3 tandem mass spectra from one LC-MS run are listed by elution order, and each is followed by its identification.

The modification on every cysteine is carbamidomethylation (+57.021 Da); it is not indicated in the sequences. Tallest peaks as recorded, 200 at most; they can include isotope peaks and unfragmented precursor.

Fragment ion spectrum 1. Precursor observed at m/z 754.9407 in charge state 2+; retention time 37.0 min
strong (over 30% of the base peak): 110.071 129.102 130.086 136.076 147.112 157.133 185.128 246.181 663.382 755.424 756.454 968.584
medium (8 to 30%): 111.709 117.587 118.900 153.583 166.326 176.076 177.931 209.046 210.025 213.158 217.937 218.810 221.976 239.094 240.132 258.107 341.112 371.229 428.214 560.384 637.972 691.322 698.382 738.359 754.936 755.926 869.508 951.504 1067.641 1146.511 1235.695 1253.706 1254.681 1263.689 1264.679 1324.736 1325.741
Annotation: 147.112 (y1) | 185.128 (b2) | 129.102 (y1-H2O) | 157.133 (a2) | 246.181 (y2) | 130.086 (y1-NH3) | 968.584 (y9) | 754.936 (precursor 2+) | 1235.695 (y12-H2O) | 1253.706 (y12) | 869.508 (y8) | 1263.689 (b13) | 258.107 (int(AGE)) | 1325.741 (y13 isotope) | 1067.641 (y10) | 240.132 (int(PAA)) | 1324.736 (y13) | 698.382 (y14 2+)
Peptide: IAAGEVVERPAAVVK
Confidence: near certain

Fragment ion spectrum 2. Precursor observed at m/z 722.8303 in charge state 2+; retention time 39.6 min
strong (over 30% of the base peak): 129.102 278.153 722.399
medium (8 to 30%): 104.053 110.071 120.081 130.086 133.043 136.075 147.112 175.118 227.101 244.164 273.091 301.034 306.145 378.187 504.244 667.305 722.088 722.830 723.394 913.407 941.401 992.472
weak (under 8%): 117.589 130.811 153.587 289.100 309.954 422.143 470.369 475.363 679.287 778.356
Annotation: 129.102 (y1-H2O) | 278.153 (y2) | 147.112 (y1) | 504.244 (y4) | 941.401 (b8) | 133.043 (Imm-C(cam)) | 136.075 (Imm-Y) | 130.086 (y1-NH3) | 227.101 (int(PE)) | 104.053 (Imm-M) | 667.305 (y5) | 120.081 (Imm-F) | 722.830 (precursor 2+) | 778.356 (b7) | 679.287 (b6)
Peptide: KGGFCEVYPEMK
Confidence: very likely

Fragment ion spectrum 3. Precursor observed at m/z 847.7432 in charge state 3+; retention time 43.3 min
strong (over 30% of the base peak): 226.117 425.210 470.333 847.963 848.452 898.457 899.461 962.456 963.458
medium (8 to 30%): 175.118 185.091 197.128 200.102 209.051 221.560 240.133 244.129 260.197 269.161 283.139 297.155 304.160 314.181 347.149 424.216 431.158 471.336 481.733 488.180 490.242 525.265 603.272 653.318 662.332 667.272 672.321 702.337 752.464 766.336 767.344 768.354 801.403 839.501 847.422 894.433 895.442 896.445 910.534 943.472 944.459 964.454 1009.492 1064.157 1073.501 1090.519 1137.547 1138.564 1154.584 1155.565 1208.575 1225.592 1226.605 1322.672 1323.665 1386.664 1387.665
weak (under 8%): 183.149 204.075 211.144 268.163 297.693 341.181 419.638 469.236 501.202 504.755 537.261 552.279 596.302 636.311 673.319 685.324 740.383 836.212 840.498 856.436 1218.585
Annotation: 962.456 (y8) | 898.457 (y8-CH4SO) | 963.458 (y8 isotope) | 899.461 (y8-CH4SO isotope) | 425.210 (int(PAGAQ)) | 226.117 (b3-H2O) | 297.155 (int(AQP)) | 766.336 (y6) | 667.272 (y5) | 702.337 (y6-CH4SO) | 1155.565 (b13) | 964.454 (y8 2nd isotope) | 175.118 (y1) | 244.129 (b3) | 1323.665 (b15) | 1387.665 (y13 isotope) | 1386.664 (y13) | 1073.501 (y9-NH3) | 1322.672 (y13-CH4SO) | 481.733 (y8 2+) | 424.216 (int(PSPAA)) | 304.160 (y2) | 525.265 (b6) | 1154.584 (y11-CH4SO) | 767.344 (y6 isotope) | 1137.547 (b13-H2O) | 1090.519 (y9) | 768.354 (y6 2nd isotope) | 240.133 (int(AAP)) | 200.102 (int(AGA)) | 801.403 (y7-CH4SO) | 603.272 (y5-CH4SO) | 944.459 (y8-H2O) | 636.311 (y12-H2O 2+) | 469.236 (int(PAATQ)) | 1218.585 (y11) | 596.302 (b7) | 341.181 (b4) | 685.324 (y13-NH3 2+)
Peptide: TAAPSPAATQTSAPAGAQPVVSM(+15.99)EER
Confidence: very likely
Probable co-eluting peptide: KVEEGELASPGQPLLK, 2+, precursor 847.96. Ions: 260.197 (y2) | 470.333 (y4) | 672.321 (b6) | 752.464 (y7) | 839.501 (y8) | 856.436 (b8) | 910.534 (y9) | 943.472 (b9)

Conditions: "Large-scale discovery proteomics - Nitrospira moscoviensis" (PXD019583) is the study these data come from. The sample was sourced from Nitrospira moscoviensis. Sample details: run type: fraction series; strain: M-1; genome: NZ_CP011801.1; material: cells; medium: NOB mineral salts medium with nitrite; setting: membrane bioreactor, steady state; extract: soluble protein fraction, high pH reversed-phase fractionated; fraction: high pH fraction 3. Proteolytic enzyme: trypsin. Analysis was carried out on Q Exactive.